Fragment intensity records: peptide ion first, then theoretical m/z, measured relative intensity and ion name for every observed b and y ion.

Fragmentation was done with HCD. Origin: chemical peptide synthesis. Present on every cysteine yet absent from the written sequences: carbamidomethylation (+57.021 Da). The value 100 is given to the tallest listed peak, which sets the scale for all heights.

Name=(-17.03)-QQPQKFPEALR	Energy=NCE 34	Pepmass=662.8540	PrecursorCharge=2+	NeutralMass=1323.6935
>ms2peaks
(175.119, 15) y1
(240.098, 11) b2
(288.203, 3) y2
(337.151, 6) b3
(359.240, 15) y3
(430.753, 3) y7++
(465.209, 2) b4
(488.283, 4) y4
(494.782, 2) y8++
(543.309, 46) y9++
(585.336, 100) y5
(593.304, 1) b5
(732.404, 68) y6
(740.373, 13) b6
(860.499, 36) y7
(988.557, 9) y8
(1085.610, 10) y9

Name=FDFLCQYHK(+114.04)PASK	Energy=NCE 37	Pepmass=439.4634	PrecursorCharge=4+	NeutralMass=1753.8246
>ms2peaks
(147.113, 63) y1
(234.145, 65) y2
(263.103, 92) b2
(305.182, 19) y3
(391.219, 17) y6++
(402.235, 100) y4
(410.171, 29) b3
(472.751, 7) y7++
(616.796, 8) y9++
(644.373, 33) y5
(673.338, 9) y10++
(781.432, 16) y6
(944.495, 14) y7

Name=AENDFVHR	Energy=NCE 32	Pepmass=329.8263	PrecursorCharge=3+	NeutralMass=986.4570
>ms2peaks
(156.593, 10) y2++
(175.119, 82) y1
(201.087, 10) b2
(206.127, 5) y3++
(279.661, 6) y4++
(312.178, 100) y2
(411.246, 71) y3
(430.157, 3) b4
(558.315, 40) y4
(673.342, 23) y5
(787.385, 5) y6

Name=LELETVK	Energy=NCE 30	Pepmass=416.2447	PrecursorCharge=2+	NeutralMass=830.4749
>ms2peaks
(147.113, 19) y1
(243.134, 52) b2
(246.181, 16) y2
(347.229, 28) y3
(476.271, 17) y4
(589.356, 100) y5
(718.398, 65) y6

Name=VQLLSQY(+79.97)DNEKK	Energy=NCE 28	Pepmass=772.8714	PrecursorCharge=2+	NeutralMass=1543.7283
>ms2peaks
(147.113, 25) y1
(228.134, 100) b2
(275.208, 5) y2
(341.218, 83) b3
(454.302, 12) b4
(518.293, 9) y4
(546.224, 11) y8++
(602.766, 5) y9++
(633.320, 9) y5
(659.308, 35) y10++
(699.819, 4) b11++
(876.350, 16) y6
(1004.408, 14) y7
(1091.441, 93) y8
(1204.525, 51) y9
(1270.535, 4) b10
(1317.609, 54) y10
(1398.630, 4) b11

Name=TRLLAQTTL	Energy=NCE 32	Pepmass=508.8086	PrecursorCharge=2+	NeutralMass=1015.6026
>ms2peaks
(132.102, 28) y1
(233.150, 49) y2
(258.156, 8) b2
(278.184, 7) b5++
(334.197, 5) y3
(342.214, 7) b6++
(371.240, 5) b3
(392.737, 4) b7++
(443.261, 1) b8++
(484.324, 41) b4
(555.361, 71) b5
(683.420, 100) b6
(784.468, 49) b7
(885.515, 21) b8

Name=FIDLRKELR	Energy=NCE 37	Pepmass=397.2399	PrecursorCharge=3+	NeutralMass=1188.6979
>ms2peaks
(175.119, 25) y1
(288.203, 40) y2
(351.224, 4) y5++
(407.767, 100) y6++
(417.246, 8) y3
(465.280, 26) y7++
(521.822, 11) y8++
(545.341, 19) y4
(773.467, 2) b6

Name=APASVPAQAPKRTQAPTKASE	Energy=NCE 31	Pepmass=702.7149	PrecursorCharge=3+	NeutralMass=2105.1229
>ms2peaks
(148.060, 3) y1
(169.097, 14) b2
(235.092, 2) y2
(240.134, 8) b3
(327.166, 6) b4
(426.235, 10) b5
(632.325, 4) y6
(657.362, 2) y12++
(692.881, 2) y13++
(703.362, 16) y7
(756.910, 2) y14++
(792.429, 2) y15++
(840.955, 100) y16++
(890.489, 6) y17++
(934.005, 10) y18++
(969.524, 14) y19++
(1313.717, 2) y12

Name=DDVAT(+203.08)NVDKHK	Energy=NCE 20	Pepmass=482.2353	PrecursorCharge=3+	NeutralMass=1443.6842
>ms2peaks
(147.113, 5) y1
(231.061, 39) b2
(284.172, 7) y2
(330.130, 19) b3
(401.167, 4) b4
(412.267, 6) y3
(522.770, 6) y7++
(527.294, 2) y4
(558.288, 68) y8++
(607.822, 100) y9++
(665.336, 3) y10++
(740.405, 2) y6

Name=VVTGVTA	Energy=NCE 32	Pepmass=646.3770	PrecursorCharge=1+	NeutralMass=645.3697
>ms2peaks
(191.103, 48) y2
(199.144, 38) b2
(290.171, 5) y3
(300.192, 15) b3
(347.193, 3) y4
(357.213, 100) b4
(448.240, 15) y5
(456.282, 22) b5
(547.309, 2) y6
(557.329, 7) b6

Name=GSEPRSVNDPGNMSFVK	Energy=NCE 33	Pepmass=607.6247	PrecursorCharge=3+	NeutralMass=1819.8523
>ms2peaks
(145.061, 16) b2
(147.113, 27) y1
(197.128, 2) y3++
(246.181, 14) y2
(274.103, 2) b3
(393.250, 12) y3
(440.223, 79) y8++
(471.717, 3) b9++
(480.282, 22) y4
(497.737, 2) y9++
(611.322, 21) y5
(614.289, 7) b6
(713.358, 20) b7
(725.365, 24) y6
(774.385, 41) y14++
(782.387, 63) y7
(827.401, 24) b8
(838.907, 7) y15++
(879.439, 99) y8
(942.428, 100) b9
(994.466, 7) y9
(1096.502, 2) b11
(1108.509, 2) y10

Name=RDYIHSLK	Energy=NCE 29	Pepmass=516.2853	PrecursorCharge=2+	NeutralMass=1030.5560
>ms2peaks
(147.113, 36) y1
(260.197, 19) y2
(272.135, 5) b2
(343.174, 41) b5++
(347.229, 32) y3
(386.690, 100) b6++
(435.199, 2) b3
(443.233, 22) b7++
(484.288, 9) y4
(548.283, 27) b4
(685.342, 35) b5
(760.435, 4) y6
(772.374, 24) b6
(875.462, 3) y7
(885.458, 25) b7

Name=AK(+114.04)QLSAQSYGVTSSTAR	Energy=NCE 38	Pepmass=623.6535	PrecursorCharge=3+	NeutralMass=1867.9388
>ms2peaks
(175.119, 18) y1
(246.156, 4) y2
(311.661, 1) y6++
(314.182, 8) b2
(321.682, 3) b5++
(347.204, 6) y3
(357.201, 2) b6++
(421.230, 1) b7++
(434.236, 19) y4
(442.241, 14) b3
(464.746, 2) b8++
(514.754, 2) y10++
(521.268, 43) y5
(555.325, 8) b4
(622.315, 100) y6
(642.357, 12) b5
(713.394, 10) b6
(721.384, 23) y7
(778.405, 98) y8
(841.453, 4) b7
(928.485, 5) b8
(941.469, 24) y9
(1028.501, 25) y10
(1148.569, 2) b10
(1156.559, 2) y11